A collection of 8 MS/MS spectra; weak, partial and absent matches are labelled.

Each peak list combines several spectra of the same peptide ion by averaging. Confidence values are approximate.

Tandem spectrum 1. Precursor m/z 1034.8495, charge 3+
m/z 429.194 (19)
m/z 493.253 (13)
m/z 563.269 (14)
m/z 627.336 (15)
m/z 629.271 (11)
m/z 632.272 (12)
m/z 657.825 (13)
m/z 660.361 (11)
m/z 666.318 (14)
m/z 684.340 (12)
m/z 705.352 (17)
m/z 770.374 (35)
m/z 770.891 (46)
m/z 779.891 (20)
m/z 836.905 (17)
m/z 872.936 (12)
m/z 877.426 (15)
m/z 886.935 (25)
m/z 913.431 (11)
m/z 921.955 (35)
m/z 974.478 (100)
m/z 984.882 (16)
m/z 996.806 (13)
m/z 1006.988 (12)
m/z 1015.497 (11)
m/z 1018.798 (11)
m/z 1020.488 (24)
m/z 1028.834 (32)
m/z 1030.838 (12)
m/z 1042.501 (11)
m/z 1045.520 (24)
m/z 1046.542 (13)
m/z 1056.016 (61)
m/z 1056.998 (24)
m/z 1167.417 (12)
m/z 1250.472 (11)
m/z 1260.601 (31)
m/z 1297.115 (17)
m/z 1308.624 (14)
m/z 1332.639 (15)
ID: VGPAPAPDPAPATATATADVANTAPSTEAAAATR
How sure: tentative
Labelled peaks: y9 (877.426) | y10 +P (974.478) | y11 +A (1045.520) | y13 +NT (1260.601) | y14(2+) +A (666.318) | b8 (705.352) | y28-NH3(2+) (1297.115) | y29-NH3(2+) (1332.639) | parent-H2O(3+) (1028.834)

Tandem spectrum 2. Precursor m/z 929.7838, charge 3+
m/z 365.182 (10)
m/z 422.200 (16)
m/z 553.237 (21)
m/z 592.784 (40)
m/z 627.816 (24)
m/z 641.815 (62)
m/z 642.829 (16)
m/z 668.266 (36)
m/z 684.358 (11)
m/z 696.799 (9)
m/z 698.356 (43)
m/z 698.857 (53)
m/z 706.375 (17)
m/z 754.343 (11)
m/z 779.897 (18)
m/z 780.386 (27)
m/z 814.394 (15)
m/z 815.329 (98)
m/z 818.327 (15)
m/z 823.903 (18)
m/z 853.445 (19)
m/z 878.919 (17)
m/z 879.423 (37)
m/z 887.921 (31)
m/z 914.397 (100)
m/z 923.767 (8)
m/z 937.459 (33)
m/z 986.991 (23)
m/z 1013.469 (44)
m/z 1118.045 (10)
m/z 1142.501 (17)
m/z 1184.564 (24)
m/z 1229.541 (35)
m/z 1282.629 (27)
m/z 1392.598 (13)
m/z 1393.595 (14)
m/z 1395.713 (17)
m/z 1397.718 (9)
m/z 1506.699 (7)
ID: VLQHDLFTNDVIYSEVVFDMGSMK
How sure: firm
Formula: C125H191N29O39S2
Bonds covered: 13 of 23
Labelled peaks: y3 +SMK (365.182) | y4 +G (422.200) | y5 +M (553.237) | y6 +D (668.266) | y7 +F (815.329) | y8 +V (914.397) | y9 +V (1013.469) | y10 +E (1142.501) | y11 +S (1229.541) | y12 +Y (1392.598) | y12(2+) (696.799) | b6 (706.375) | b7 +F (853.445) | b11 (1282.629) | b11(2+) (641.815) | b12 +I (1395.713) | b12(2+) (698.356) | b13(2+) +Y (779.897) | b15(2+) +SE (887.921) | b16(2+) +V (937.459) | b17(2+) +V (986.991) | b19(2+) +FD (1118.045) | b14-H2O(2+) (814.394) | b15-H2O(2+) (878.919) | b15-NH3(2+) (879.423) | parent-H2O(3+) (923.767) | b12(2+) 13C (698.857) | b13(2+) 13C (780.386) | y12 13C (1393.595)

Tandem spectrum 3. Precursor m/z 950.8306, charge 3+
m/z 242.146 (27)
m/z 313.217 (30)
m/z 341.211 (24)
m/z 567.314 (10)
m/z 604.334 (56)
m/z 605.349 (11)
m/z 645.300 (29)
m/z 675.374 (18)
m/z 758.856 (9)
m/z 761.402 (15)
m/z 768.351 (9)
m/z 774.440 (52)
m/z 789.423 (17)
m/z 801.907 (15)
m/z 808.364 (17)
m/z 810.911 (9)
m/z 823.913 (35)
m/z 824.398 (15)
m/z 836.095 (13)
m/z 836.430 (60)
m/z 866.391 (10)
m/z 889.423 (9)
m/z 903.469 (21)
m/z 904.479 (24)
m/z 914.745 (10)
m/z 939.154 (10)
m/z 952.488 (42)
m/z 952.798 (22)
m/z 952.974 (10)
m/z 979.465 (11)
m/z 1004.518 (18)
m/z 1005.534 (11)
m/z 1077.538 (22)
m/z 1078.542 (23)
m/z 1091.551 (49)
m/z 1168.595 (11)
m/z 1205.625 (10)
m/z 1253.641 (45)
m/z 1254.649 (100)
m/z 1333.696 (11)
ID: VSESLEYGLVGVNEGIISTEVAPFGGVK
How sure: good
Formula: C128H204N30O43
Bonds covered: 9 of 27
Labelled peaks: y6 (604.334) | y7 +A (675.374) | y8 +V (774.440) | y9 +E (903.469) | y10 +T (1004.518) | y11 +S (1091.551) | b6 (645.300) | b7 +Y (808.364) | b10 +GLV (1077.538) | y9 13C (904.479) | y10 13C (1005.534) | b10 13C (1078.542)

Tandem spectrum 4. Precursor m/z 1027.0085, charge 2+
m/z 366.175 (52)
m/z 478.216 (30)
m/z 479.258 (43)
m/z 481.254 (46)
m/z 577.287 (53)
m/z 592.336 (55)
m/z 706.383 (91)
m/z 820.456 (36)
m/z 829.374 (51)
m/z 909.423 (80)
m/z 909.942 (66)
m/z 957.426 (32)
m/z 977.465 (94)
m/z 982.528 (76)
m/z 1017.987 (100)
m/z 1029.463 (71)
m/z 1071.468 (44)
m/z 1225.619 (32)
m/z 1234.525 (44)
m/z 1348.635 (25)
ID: VHELLNLYNQHDVSTDR
How sure: firm
Formula: C88H137N27O30
Bonds covered: 11 of 16
Labelled peaks: y4 (478.216) | y5 +V (577.287) | y7 +HD (829.374) | y8 +Q (957.426) | y9 +N (1071.468) | y10 +Y (1234.525) | y16(2+) (977.465) | b3 +VHE (366.175) | b4 +L (479.258) | b5 +L (592.336) | b6 +N (706.383) | b8 +LY (982.528) | parent-H2O(2+) (1017.987)

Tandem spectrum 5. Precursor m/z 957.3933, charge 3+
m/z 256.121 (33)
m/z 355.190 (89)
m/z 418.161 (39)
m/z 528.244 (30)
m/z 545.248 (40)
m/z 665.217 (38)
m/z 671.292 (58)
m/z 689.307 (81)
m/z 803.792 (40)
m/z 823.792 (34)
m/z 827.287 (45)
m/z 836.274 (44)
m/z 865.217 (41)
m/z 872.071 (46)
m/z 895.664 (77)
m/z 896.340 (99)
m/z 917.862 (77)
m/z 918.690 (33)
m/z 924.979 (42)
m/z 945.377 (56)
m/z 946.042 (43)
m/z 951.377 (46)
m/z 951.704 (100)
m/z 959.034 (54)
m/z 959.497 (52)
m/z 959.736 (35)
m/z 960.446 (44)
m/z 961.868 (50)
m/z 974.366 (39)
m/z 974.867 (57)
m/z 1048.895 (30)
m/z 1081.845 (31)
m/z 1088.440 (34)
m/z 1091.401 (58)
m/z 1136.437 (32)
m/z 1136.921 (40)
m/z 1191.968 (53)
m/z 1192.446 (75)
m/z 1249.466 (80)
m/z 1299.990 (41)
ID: VSSVDGGSSFDGPDDNSLDMSESDGHTR
How sure: tentative
Labelled peaks: y18(2+) (974.366) | y20(2+) +SF (1091.401) | y23(2+) +GGS (1191.968) | y24(2+) +D (1249.466) | b6 (545.248) | b8 +GS (689.307) | b13 (1192.446) | b3-H2O (256.121) | b4-H2O (355.190) | b8-H2O (671.292) | parent-H2O(3+) (951.377) | parent-NH3(3+) (951.704) | y18(2+) 13C (974.867)

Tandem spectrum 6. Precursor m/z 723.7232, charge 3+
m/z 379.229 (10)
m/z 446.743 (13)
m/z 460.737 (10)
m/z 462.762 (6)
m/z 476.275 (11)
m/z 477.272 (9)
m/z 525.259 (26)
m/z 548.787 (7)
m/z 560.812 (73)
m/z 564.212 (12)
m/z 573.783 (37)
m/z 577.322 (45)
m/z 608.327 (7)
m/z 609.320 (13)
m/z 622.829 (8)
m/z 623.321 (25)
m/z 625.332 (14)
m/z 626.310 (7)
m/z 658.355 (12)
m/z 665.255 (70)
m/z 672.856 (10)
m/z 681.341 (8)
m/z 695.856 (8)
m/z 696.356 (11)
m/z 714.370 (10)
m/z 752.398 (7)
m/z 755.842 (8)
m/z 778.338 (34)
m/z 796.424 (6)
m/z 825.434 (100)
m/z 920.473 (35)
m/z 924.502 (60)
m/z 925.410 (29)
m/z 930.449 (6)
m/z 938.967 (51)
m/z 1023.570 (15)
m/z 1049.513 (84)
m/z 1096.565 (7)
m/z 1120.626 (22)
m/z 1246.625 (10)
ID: VASVHETPVEPVVTFTSLTR
How sure: good
Formula: C97H157N25O31
Bonds covered: 7 of 19
Labelled peaks: y4 (476.275) | y5 +T (577.322) | y7 +TF (825.434) | y8 +V (924.502) | y8(2+) (462.762) | y9 +V (1023.570) | y10 +P (1120.626) | y10(2+) (560.812) | y11(2+) +E (625.332) | b9 (920.473) | b9(2+) (460.737) | b10 +E (1049.513) | b10(2+) (525.259) | b11(2+) +P (573.783) | b13(2+) +VV (672.856) | b14-H2O(2+) (714.370)

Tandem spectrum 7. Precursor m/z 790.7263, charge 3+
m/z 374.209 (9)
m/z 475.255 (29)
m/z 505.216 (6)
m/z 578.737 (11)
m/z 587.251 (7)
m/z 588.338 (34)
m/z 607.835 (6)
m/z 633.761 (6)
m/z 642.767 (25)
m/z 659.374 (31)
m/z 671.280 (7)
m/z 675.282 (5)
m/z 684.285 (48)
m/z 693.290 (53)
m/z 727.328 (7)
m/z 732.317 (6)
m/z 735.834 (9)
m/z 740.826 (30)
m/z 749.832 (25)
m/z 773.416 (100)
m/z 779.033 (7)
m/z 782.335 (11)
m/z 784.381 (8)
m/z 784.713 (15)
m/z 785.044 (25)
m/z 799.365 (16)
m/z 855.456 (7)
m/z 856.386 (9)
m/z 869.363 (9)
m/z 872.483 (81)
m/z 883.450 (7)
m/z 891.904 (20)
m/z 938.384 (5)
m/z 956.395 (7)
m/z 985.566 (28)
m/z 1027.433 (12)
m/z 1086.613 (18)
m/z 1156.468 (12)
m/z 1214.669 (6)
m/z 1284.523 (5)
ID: VSGHGSEGASSAEQTLVNALTQAR
How sure: firm
Formula: C96H160N32O38
Bonds covered: 13 of 23
Labelled peaks: y3 +QAR (374.209) | y4 +T (475.255) | y5 +L (588.338) | y6 +A (659.374) | y7 +N (773.416) | y8 +V (872.483) | y9 +L (985.566) | y10 +T (1086.613) | y11 +Q (1214.669) | y11(2+) (607.835) | b9 (782.335) | b10 +S (869.363) | b11 +S (956.395) | b12 +A (1027.433) | b13 +E (1156.468) | b13(2+) (578.737) | b14 +Q (1284.523) | b14(2+) (642.767) | b15(2+) +T (693.290) | b16(2+) +L (749.832) | b17(2+) +V (799.365) | b18(2+) +N (856.386) | b19(2+) +A (891.904) | y8-NH3 (855.456) | b11-H2O (938.384) | b12-H2O(2+) (505.216) | b14-H2O(2+) (633.761) | b15-H2O(2+) (684.285) | b16-H2O(2+) (740.826) | parent-H2O(3+) (784.713) | parent-NH3(3+) (785.044)

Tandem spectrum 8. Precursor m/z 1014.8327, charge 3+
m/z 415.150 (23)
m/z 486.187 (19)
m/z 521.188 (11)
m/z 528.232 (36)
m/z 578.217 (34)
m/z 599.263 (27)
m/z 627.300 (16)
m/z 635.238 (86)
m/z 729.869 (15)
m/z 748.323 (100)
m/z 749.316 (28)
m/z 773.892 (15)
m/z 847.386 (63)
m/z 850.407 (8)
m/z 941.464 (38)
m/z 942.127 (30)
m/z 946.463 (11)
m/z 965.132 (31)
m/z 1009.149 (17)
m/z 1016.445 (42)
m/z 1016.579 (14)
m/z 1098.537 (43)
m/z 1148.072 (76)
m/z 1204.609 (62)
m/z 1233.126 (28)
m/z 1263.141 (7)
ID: TYVTERPVNAVDISPTHDTVVLGGGQDAM
How sure: good
Formula: C130H208N36O46S
Bonds covered: 5 of 28
Labelled peaks: y6 (578.217) | y7 +G (635.238) | y8 +L (748.323) | y9 +V (847.386) | b13(2+) (729.869) | b20(2+) (1098.537) | b21(2+) +V (1148.072) | b22(2+) +L (1204.609) | b23(2+) +G (1233.126) | parent-NH3(3+) (1009.149) | y8 13C (749.316)

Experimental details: Species of origin: Zea mays. How were the ions fragmented? By CID.